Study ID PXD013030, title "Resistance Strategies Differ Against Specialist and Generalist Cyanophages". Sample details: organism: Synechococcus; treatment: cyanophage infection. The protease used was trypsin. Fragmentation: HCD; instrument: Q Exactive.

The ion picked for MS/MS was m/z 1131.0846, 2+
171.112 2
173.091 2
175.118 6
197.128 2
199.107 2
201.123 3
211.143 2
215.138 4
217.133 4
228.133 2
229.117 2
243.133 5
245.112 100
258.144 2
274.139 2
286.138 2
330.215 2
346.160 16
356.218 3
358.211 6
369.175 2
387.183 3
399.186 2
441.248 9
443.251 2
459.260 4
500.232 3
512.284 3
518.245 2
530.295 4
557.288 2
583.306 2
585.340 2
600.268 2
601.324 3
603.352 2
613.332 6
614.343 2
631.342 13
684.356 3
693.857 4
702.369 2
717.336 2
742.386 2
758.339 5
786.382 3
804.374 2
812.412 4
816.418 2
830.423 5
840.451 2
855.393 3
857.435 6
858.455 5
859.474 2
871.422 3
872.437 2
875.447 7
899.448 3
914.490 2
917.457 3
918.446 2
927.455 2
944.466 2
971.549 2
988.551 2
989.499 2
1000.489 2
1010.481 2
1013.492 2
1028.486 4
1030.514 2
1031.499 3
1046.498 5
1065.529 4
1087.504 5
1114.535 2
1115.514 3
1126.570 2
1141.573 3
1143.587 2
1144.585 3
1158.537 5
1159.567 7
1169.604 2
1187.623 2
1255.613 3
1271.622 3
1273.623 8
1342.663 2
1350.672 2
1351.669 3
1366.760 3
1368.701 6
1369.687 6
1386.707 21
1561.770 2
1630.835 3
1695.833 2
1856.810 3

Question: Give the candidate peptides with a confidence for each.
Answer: IELSSATQSEINLPFITATPE
Posterior probability: 0.99
Alternative assignments: nothing close

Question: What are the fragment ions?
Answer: 171.112 (internal TP-CO), 173.091 (internal AT), 199.107 (internal TP), 201.123 (internal LS), 211.143 (internal LP), 215.138 (a2), 228.133 (internal IN), 243.133 (b2), 245.112 (y2), 274.139 (internal TAT), 346.160 (y3), 356.218 (b3), 358.211 (internal LPF), 399.186 (y4-H2O), 443.251 (b4), 459.260 (internal PFIT), 500.232 (y5-H2O), 518.245 (y5), 530.295 (internal PFITA), 583.306 (b6-H2O), 601.324 (b6), 631.342 (internal PFITAT), 684.356 (b7-H2O), 702.369 (b7), 812.412 (b8-H2O), 830.423 (b8), 857.435 (y8-H2O), 875.447 (y8), 899.448 (b9-H2O), 917.457 (b9), 988.551 (y9), 1028.486 (b10-H2O), 1046.498 (b10), 1141.573 (b11-H2O), 1159.567 (b11), 1255.613 (b12-H2O), 1273.623 (b12), 1368.701 (b13-H2O), 1369.687 (b13-NH3), 1386.707 (b13), 1630.835 (b15)

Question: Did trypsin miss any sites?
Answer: There are none.

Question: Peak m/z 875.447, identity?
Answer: The identity of the m/z 875.447 peak is y8: the last 8 residues (PFITATPE), charge 1+.